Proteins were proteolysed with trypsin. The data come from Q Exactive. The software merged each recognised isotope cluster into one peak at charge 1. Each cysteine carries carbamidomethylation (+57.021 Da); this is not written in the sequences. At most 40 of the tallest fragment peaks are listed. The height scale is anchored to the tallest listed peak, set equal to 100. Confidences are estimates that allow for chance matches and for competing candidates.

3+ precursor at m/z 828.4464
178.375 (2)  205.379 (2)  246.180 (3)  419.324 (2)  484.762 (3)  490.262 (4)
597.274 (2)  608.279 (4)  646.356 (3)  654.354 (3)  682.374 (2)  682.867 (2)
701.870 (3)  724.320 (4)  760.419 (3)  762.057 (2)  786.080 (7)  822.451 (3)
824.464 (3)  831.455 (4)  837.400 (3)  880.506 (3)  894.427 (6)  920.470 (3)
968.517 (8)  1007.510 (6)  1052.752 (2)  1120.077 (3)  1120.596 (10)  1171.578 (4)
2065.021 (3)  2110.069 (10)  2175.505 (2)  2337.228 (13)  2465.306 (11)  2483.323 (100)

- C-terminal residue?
  Lysine (K).

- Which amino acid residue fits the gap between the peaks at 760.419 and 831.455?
  It works out to 71.036, which fits alanine (A) (residue mass 71.037).

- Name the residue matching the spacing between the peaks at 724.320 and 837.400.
  Gap 113.080: leucine or isoleucine (L/I), residue mass 113.084.

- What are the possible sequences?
  KAEEEHLGILGPQLHADVGDKVK - very high

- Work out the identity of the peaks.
  y2 = 246.180, y9++ = 484.762, y13++ = 682.374, b13++ = 701.870, b6 = 724.320, y7 = 760.419, precursor-H2O+++ = 822.451, y8 = 831.455, b7 = 837.400, y17++ = 880.506, b8 = 894.427, y9 = 968.517, b9 = 1007.510, b10 = 1120.596, b20 = 2110.069, b22 = 2337.228, precursor = 2483.323

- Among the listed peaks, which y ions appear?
  y2, y7, y8, y9, y13 and y17.

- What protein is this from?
  Ceruloplasmin (CP, P00450), residues 799 to 821.